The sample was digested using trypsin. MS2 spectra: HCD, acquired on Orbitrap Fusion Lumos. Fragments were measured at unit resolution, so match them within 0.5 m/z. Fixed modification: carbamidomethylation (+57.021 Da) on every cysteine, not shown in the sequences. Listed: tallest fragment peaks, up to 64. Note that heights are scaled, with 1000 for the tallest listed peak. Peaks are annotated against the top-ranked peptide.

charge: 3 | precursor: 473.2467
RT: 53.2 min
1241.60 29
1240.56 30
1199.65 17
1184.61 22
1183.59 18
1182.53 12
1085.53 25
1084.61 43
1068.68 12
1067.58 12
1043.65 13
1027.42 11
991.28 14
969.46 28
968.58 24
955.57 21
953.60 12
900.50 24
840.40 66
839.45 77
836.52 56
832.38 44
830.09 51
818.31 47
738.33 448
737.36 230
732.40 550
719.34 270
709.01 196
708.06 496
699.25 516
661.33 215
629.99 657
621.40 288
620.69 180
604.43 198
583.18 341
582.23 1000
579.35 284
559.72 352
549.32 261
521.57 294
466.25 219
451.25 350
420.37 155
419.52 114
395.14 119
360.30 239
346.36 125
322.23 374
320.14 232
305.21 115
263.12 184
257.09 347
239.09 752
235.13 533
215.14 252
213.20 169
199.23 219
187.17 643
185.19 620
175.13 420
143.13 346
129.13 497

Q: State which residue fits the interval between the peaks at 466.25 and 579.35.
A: The peaks are 113.10 apart, matching leucine or isoleucine (L/I) with residue mass 113.08.

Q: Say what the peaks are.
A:
ion	m/z
y1 +R	175.13
y2 +F	322.23
y3 +E	451.25
y4 +M	582.23
y6 +GV	738.33
y7 +T	839.45
y7²⁺	420.37
b5	466.25
b6 +L	579.35
b8 +TG	737.36
b9 +V	836.52
y2-NH3	305.21
b8-H2O	719.34
b8-H2O²⁺	360.30
y4 isotope	583.18

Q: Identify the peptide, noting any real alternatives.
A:
1) GHITGLTGVMEFR (confident, 99%)